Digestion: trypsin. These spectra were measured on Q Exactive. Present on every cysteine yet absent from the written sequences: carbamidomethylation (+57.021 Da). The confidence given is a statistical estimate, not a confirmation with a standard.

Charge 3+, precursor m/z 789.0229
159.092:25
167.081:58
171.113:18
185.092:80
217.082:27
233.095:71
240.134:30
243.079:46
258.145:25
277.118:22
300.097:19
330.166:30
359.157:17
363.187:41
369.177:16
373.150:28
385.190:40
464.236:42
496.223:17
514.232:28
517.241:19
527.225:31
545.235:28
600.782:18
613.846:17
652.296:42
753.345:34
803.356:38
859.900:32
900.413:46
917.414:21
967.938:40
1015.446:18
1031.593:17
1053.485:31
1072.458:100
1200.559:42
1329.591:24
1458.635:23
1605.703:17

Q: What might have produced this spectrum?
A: EMGLTDLFEEKGDFTGMTSEK
Reliability: near certain, 99%

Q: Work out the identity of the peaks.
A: 363.187 is y3; 464.236 is y4; 652.296 is y6; 753.345 is y7; 900.413 is y8; 1015.446 is y9; 1072.458 is y10; 1200.559 is y11; 600.782 is y11^2; 1329.591 is y12; 1458.635 is y13; 1605.703 is y14; 803.356 is y14^2; 859.900 is y15^2; 917.414 is y16^2; 967.938 is y17^2; 258.145 is y2-H2O; 243.079 is b2-H2O; 300.097 is b3-H2O; 514.232 is b5-H2O; 233.095 is a2; 171.113 is int. GL; 217.082 is int. TD; 277.118 is int. FE; 330.166 is int. LTD

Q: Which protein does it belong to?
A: Heparin cofactor 2 (LOC106580206, A0A1S3NM66), residues 425 to 445.